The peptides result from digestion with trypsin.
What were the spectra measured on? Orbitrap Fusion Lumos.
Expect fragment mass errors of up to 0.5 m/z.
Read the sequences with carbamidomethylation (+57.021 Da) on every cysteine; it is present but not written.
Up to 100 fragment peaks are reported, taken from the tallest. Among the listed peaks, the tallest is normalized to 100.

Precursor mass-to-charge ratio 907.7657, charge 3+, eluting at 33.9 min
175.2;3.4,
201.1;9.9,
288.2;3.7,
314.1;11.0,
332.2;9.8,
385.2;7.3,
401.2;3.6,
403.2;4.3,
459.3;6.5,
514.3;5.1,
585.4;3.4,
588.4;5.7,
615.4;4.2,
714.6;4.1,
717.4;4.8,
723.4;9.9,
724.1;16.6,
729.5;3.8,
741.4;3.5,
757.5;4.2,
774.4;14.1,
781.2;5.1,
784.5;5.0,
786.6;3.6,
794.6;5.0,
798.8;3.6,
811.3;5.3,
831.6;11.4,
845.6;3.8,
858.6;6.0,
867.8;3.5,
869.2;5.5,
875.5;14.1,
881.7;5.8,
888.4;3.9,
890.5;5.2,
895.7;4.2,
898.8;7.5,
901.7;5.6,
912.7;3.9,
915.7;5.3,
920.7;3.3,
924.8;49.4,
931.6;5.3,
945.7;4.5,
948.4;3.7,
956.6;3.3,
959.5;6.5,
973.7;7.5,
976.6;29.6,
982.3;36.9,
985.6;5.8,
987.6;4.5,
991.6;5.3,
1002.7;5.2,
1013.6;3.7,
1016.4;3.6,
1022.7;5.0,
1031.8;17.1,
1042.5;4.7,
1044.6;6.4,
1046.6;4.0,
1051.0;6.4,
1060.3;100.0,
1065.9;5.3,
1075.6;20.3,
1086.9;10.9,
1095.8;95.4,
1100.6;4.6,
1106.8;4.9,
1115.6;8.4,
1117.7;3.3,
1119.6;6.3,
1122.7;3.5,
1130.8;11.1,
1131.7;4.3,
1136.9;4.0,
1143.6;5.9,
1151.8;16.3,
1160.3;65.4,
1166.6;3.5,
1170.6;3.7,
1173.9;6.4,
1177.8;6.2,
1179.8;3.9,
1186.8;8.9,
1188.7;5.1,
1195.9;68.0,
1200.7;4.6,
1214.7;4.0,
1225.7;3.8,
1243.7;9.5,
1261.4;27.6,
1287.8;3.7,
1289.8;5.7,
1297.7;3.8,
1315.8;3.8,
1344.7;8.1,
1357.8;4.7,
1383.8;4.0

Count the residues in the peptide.
A total of 25 residues.

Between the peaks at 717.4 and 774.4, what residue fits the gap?
The match is glycine (G): gap 57.0, residue mass 57.0.

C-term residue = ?
R, arginine.

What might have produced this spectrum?
EAMAEAGVDWTDRTLVTTGEEGNLR
ID confidence: 99%

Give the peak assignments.
* 175.2 = y1+
* 288.2 = y2+
* 459.3 = y4+
* 588.4 = y5+
* 717.4 = y6+
* 774.4 = y7+
* 875.5 = y8+
* 976.6 = y9+
* 1075.6 = y10+
* 1188.7 = y11+
* 1289.8 = y12+
* 723.4 = y13++
* 831.6 = y15++
* 924.8 = y16++
* 982.3 = y17++
* 1031.8 = y18++
* 1060.3 = y19++
* 1095.8 = y20++
* 1160.3 = y21++
* 1195.9 = y22++
* 1261.4 = y23++
* 201.1 = b2+
* 332.2 = b3+
* 403.2 = b4+
* 959.5 = y9-NH3+
* 1170.6 = y11-H2O+
* 1186.8 = y22-H2O++
* 514.3 = b5-H2O+
* 741.4 = b8-H2O+
* 1042.5 = b10-H2O+
* 1086.9 = y20-H2O++ or y20-NH3++
* 1151.8 = b22-H2O++ or y21-NH3++

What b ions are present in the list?
b2, b3 and b4.

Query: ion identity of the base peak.
The peak at m/z 1060.3 belongs to y19++, i.e. the last 19 residues (GVDWTDRTLVTTGEEGNLR), charge 2+.